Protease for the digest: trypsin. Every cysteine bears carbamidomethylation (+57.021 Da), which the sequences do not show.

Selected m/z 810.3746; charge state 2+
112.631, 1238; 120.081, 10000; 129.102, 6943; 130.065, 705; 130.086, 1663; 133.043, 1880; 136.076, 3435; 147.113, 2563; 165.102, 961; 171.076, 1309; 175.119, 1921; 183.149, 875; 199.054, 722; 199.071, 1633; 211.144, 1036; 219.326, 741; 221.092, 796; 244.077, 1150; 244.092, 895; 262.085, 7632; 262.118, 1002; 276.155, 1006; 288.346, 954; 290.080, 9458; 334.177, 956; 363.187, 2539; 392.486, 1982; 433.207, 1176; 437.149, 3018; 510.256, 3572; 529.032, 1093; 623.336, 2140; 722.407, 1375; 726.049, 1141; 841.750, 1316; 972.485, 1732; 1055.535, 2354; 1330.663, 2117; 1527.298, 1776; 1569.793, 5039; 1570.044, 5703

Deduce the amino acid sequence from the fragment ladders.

The precursor ion at m/z 810.3746 carries charge 2+, so its neutral mass is 1618.735 Da.

The y ions, taken from the C-terminus, build up from water plus a proton (19.018):
y1 147.113: +128.095 = K
y2 276.155: +129.042 = E
y3 363.187: +87.032 = S
y4 510.256: +147.069 = F
y5 623.336: +113.080 = L/I
y6 722.407: +99.071 = V
y ion 1055.535: +333.128 = tentatively F + W, or M(+15.99) + W, order unknown
y ion 1330.663: +275.128 = tentatively F + Q, or K + M(+15.99), order unknown
Subtract the last y ion from the whole peptide (MH+): 289.08 = tentatively C(+57.02) + E, order unknown

b ladder as read from the N-terminus, with a proton (1.007) as the base:
b2 290.080: +289.073 = tentatively C(+57.02) + E, order unknown
b3 437.149: +147.069 = F

b 437.149 plus y 1055.535 differs from the neutral mass plus two protons by 128.07 = Q

Result: [gap 289.073]FQ[gap 333.128]VLFSEK, incomplete where a mass is shown. I and L are not distinguished.

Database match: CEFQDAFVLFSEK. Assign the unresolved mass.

- C[Carbamidomethyl]E: calculated 289.073, observed 289.073
- DAF: calculated 333.132, observed 333.128
Whole peptide: calculated 1618.734 Da, measured 1618.735.

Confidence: 0.99
Explained peaks: [(120.081, "imm(F)"), (290.080, "b2"), (262.085, "a2"), (129.102, "y1-H2O"), (510.256, "y4"), (437.149, "b3"), (147.113, "y1"), (363.187, "y3"), (1055.535, "y9"), (623.336, "y5"), (1330.663, "y11"), (133.043, "a1"), (130.086, "y1-NH3"), (722.407, "y6"), (433.207, "internal-DAFV"), (276.155, "y2"), (244.092, "internal-QD")]